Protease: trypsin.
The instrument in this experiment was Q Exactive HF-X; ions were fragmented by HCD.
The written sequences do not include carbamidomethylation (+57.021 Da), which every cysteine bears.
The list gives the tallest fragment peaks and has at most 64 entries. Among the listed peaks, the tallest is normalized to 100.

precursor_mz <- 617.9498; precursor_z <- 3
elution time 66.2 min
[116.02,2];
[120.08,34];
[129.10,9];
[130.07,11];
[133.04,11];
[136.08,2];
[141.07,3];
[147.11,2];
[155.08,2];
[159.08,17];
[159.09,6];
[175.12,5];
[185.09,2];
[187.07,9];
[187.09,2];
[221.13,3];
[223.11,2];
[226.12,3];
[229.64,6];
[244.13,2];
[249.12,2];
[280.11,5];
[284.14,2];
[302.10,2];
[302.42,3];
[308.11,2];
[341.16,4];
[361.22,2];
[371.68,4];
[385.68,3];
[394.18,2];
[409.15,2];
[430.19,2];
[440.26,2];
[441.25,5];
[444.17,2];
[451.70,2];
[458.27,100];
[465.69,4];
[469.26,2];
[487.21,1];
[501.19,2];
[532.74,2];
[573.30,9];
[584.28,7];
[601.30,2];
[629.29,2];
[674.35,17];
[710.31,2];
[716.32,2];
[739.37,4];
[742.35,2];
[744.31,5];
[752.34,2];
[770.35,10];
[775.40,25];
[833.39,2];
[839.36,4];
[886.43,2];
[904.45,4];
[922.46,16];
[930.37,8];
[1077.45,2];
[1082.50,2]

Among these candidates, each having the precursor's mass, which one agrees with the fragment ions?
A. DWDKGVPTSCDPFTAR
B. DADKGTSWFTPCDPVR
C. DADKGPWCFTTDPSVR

Candidate C. b and y ions matched: 2 for A, 7 for B and 21 for C.

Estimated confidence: high, 99%
Matched peaks:
y_1: 175.12
y_3: 361.22
y_4: 458.27
y_4 2+: 229.64
y_5: 573.30
y_6: 674.35
y_7: 775.40
y_8: 922.46
y_9: 1082.50
y_14 2+: 833.39
b_2: 187.07
b_3: 302.10
b_4: 430.19
b_5: 487.21
b_6: 584.28
b_7: 770.35
b_7 2+: 385.68
b_8: 930.37
b_8 2+: 465.69
b_9: 1077.45
b_15 2+: 839.36
y_4-H2O: 440.26
y_4-NH3: 441.25
y_4-NH3 2+: 221.13
y_8-H2O: 904.45
y_9-H2O 2+: 532.74
b_7-H2O: 752.34
a_2: 159.08
a_7: 742.35
int GP: 155.08
int PS: 185.09
int DK: 244.13
int FT: 249.12
int CF-CO: 280.11
int PW: 284.14
int CF: 308.11
int GPW: 341.16
int CFT: 409.15
int PWC: 444.17
int GPWC: 501.19
immonium F: 120.08
immonium C(cam): 133.04
immonium W: 159.09